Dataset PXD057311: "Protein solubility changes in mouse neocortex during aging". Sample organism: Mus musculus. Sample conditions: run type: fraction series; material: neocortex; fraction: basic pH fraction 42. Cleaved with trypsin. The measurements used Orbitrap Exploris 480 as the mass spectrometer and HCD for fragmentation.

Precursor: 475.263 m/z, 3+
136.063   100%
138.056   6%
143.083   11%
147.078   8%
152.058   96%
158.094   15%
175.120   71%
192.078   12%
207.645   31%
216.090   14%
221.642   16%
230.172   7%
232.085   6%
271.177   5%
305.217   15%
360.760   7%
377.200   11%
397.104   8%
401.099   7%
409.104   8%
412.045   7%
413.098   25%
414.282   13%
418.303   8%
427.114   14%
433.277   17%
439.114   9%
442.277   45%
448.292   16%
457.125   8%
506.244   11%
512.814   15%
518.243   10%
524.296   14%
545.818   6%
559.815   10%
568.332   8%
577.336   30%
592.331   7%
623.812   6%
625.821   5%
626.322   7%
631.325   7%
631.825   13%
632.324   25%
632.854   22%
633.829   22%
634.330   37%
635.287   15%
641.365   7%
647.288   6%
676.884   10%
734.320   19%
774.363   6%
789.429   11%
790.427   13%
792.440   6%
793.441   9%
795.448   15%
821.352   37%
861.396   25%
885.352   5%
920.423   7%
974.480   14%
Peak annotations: y1 (175.120); y7-17 (861.396); b1 (433.277); y1-17 (158.094); tag ion (305.217); y5 (635.287); y8-17 (974.480); b6^2+ (524.296); y4 (506.244); y3 (377.200); b7^2+ (559.815); y6-17 (774.363)
Proposed peptides: {"[TMTpro]-QISREEAMR": "almost certain"}
Explained intensity: 21%; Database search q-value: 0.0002; From protein: Tudor-interacting repair regulator protein (Nudt16l1, Q8VHN8); Location: 11-19; Organism: Mus musculus; Neutral mass: 1422.767 Da; Stretches of unproven order: I2-R4